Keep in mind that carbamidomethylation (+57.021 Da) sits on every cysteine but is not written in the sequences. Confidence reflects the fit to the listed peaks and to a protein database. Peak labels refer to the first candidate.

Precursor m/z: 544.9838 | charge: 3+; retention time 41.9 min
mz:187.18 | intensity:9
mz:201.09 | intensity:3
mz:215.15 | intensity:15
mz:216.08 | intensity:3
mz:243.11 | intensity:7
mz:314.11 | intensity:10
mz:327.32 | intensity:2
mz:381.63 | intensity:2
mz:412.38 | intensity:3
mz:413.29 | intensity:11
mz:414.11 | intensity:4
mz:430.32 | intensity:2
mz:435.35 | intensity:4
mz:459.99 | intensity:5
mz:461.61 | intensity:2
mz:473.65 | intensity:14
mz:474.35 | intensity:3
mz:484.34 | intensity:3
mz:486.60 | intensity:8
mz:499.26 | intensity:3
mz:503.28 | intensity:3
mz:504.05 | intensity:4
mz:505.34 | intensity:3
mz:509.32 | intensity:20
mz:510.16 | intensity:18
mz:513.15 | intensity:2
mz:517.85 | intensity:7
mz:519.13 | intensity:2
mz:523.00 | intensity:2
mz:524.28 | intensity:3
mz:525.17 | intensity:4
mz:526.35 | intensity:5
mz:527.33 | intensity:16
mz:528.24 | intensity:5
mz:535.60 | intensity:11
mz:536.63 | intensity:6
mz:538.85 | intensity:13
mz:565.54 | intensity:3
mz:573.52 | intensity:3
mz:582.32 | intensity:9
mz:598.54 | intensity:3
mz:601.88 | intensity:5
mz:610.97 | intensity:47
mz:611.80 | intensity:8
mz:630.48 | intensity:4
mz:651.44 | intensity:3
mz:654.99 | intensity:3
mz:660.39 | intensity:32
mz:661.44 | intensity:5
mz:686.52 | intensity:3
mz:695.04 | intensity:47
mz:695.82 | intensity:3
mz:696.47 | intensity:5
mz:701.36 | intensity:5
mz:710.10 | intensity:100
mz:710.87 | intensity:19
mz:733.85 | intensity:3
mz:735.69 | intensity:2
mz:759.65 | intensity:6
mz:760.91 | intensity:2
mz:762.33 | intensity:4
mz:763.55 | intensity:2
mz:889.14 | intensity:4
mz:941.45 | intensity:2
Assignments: 503.28 [y9++] | 582.32 [y11++ +AS] | 610.97 [y12++ +G] | 660.39 [y13++ +V] | 710.10 [y14++ +V] | 473.65 [y14+++] | 215.15 [b2 +TI] | 314.11 [b3 +V] | 413.29 [b4 +V] | 484.34 [y4-H2O] | 187.18 [a2 or y3++] | 414.11 [b4 isotope]
Matches: {"TIVVGASPTPHAEILK": 0.99}
Modifications: none | Monoisotopic mass: 1631.9247 Da | Explained intensity: 45% | Backbone bonds with an ion: 5 of 15 | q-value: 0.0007 | Neutral mass: 1631.930 Da | Residues the ladder does not order: T1-I2, A6-S7, P8-K16

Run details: Sample origin: Eubacterium limosum. The sample: strain: ATCC 8486; genome: CP019962.1; material: cells; treatment: gamma-butyrobetaine as growth substrate; dose: 50 mM; medium: defined anaerobic low salt medium. Enzyme: trypsin. The measurements were made on Orbitrap Fusion. Fragment m/z values are accurate only to about 0.5.